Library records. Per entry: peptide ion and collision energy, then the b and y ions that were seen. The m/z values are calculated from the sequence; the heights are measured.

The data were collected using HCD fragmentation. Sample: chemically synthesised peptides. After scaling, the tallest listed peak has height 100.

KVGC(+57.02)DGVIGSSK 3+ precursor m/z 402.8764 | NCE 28
147.113	9	y_1
228.171	5	b_2
234.145	16	y_2
246.145	21	y_5^2
280.628	4	b_5^2
285.192	2	b_3
309.139	4	b_6^2
321.177	13	y_3
378.198	92	y_4
445.223	5	b_4
491.282	100	y_5
560.250	8	b_5
590.351	6	y_6
617.271	52	b_6
647.372	3	y_7
716.340	41	b_7

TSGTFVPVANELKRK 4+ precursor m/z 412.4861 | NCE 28
147.113	2	y_1
189.087	3	b_2
246.108	2	b_3
272.700	3	y_4^2
303.214	3	y_2
347.156	5	b_4
352.217	42	y_9^3
394.243	3	y_6^2
429.761	20	y_7^2
431.309	3	y_3
479.296	21	y_8^2
494.225	14	b_5
527.822	100	y_9^2
544.393	3	y_4
593.293	1	b_6
673.436	2	y_5
787.478	4	y_6
858.516	13	y_7
957.584	3	y_8

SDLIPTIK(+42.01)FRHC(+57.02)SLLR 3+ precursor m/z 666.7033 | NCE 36
175.119	10	y_1
203.066	9	b_2
316.150	23	b_3
629.846	3	y_9^2
648.350	2	y_5
686.388	7	y_10^2
736.911	12	y_11^2
785.438	100	y_12^2
841.980	4	y_13^2
898.522	2	y_14^2

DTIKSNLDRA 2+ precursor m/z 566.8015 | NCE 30
217.082	20	b_2
246.156	15	y_2
330.166	3	b_3
361.183	4	y_3
402.222	49	y_7^2
458.261	2	b_4
458.764	25	y_8^2
474.267	5	y_4
509.288	22	y_9^2
522.278	8	b_9^2
545.293	5	b_5
588.310	17	y_5
659.336	3	b_6
675.342	100	y_6
772.420	1	b_7
803.437	56	y_7
887.447	6	b_8
916.521	9	y_8

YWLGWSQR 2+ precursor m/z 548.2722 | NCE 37
175.119	15	y_1
303.178	3	y_2
350.150	29	b_2
390.210	12	y_3
576.289	10	y_4
633.310	73	y_5
746.394	100	y_6
932.474	11	y_7

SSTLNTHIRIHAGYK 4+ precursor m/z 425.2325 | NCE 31
147.113	19	y_1
175.071	16	b_2
310.176	5	y_2
365.545	2	y_9^3
367.198	10	y_3
399.228	6	y_10^3
422.743	5	y_7^2
437.242	9	y_11^3
438.235	13	y_4
463.585	1	b_13^3
474.937	15	y_12^3
479.285	13	y_8^2
508.620	7	y_13^3
537.630	1	y_14^3
547.815	21	y_9^2
575.294	4	y_5
598.338	32	y_10^2
655.360	100	y_11^2
688.378	4	y_6
711.902	35	y_12^2
762.426	2	y_13^2
844.479	5	y_7
957.563	3	y_8
1094.622	2	y_9

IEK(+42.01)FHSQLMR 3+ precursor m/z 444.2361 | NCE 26
175.119	10	y_1
243.134	12	b_2
306.159	5	y_2
386.200	17	y_6^2
413.239	3	b_3
419.243	5	y_3
459.734	16	y_7^2
513.274	2	b_8^2
544.787	79	y_8^2
547.302	8	y_4
609.308	100	y_9^2
634.334	27	y_5
771.393	18	y_6
918.461	17	y_7

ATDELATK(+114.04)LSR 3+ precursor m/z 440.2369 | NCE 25
173.092	52	b_2
175.119	13	y_1
262.151	49	y_2
288.119	5	b_3
309.190	18	y_4^2
359.714	47	y_5^2
375.235	72	y_3
395.233	30	y_6^2
417.162	13	b_4
451.775	36	y_7^2
516.296	12	y_8^2
530.246	18	b_5
573.809	70	y_9^2
601.283	7	b_6
617.373	44	y_4
624.333	43	y_10^2
702.330	4	b_7
718.421	82	y_5
789.458	100	y_6
902.542	32	y_7
1031.584	5	y_8

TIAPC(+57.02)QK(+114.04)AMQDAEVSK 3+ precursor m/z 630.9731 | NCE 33
147.113	18	y_1
215.139	100	b_2
234.145	44	y_2
286.176	18	b_3
333.213	19	y_3
462.256	11	y_4
533.293	24	y_5
648.320	29	y_6
671.318	4	b_6
776.378	25	y_7
803.372	44	y_13^2
838.890	26	y_14^2
907.419	29	y_8
978.456	27	y_9
1220.594	10	y_10

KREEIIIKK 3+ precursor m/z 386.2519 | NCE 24
147.113	51	y_1
194.650	5	y_3^2
251.192	24	y_4^2
272.148	11	b_4^2
275.208	27	y_2
307.734	16	y_5^2
328.690	39	b_5^2
385.232	35	b_6^2
388.292	82	y_3
441.774	11	b_7^2
501.376	68	y_4
505.821	31	b_8^2
514.827	100	y_8^2
543.289	22	b_4
614.460	11	y_5
656.373	30	b_5
769.457	32	b_6
882.541	46	b_7

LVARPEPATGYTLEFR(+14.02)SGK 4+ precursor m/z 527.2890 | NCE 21
213.160	10	b_2
333.700	3	b_6^2
382.227	3	b_7^2
417.745	4	b_8^2
424.891	2	y_11^3
468.269	2	b_9^2
476.267	1	y_8^2
480.921	5	y_13^3
557.798	1	y_9^2
586.309	7	y_10^2
608.320	1	y_16^3
631.999	100	y_17^3
636.833	11	y_11^2
665.022	20	y_18^3
666.393	4	b_6
672.351	3	y_12^2
720.878	4	y_13^2
834.483	2	b_8

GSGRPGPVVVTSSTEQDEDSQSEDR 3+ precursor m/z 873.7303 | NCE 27
175.119	21	y_1
290.146	28	y_2
354.693	7	b_8^2
358.183	22	b_4
404.227	46	b_9^2
419.188	20	y_3
453.761	54	b_10^2
504.285	36	b_11^2
506.221	50	y_4
512.258	5	b_6
547.801	11	b_12^2
604.737	6	y_10^2
634.279	26	y_5
641.841	5	b_14^2
706.362	9	b_15^2
708.379	37	b_8
719.782	6	y_12^2
721.311	61	y_6
763.298	5	y_13^2
770.392	11	b_16^2
807.447	97	b_9
827.905	11	b_17^2
836.338	69	y_7
857.338	5	y_15^2
892.427	4	b_18^2
906.516	80	b_10
906.872	7	y_16^2
949.940	7	b_19^2
965.381	62	y_8
993.456	10	b_20^2
1007.563	33	b_11
1080.408	100	y_9
1094.595	27	b_12
1101.001	5	b_22^2
1165.523	4	b_23^2
1181.627	27	b_13
1208.466	74	y_10
1282.675	16	b_14
1337.509	45	y_11
1411.718	19	b_15
1438.556	31	y_12
1525.589	21	y_13
1612.620	13	y_14
1713.668	14	y_15

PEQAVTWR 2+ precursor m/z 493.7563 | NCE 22
175.119	4	y_1
227.103	75	b_2
355.161	37	b_3
361.198	8	y_2
380.709	6	y_6^2
426.198	19	b_4
445.230	2	y_7^2
462.246	39	y_3
525.267	17	b_5
561.314	31	y_4
626.314	2	b_6
632.352	49	y_5
760.410	100	y_6
812.394	1	b_7
889.453	30	y_7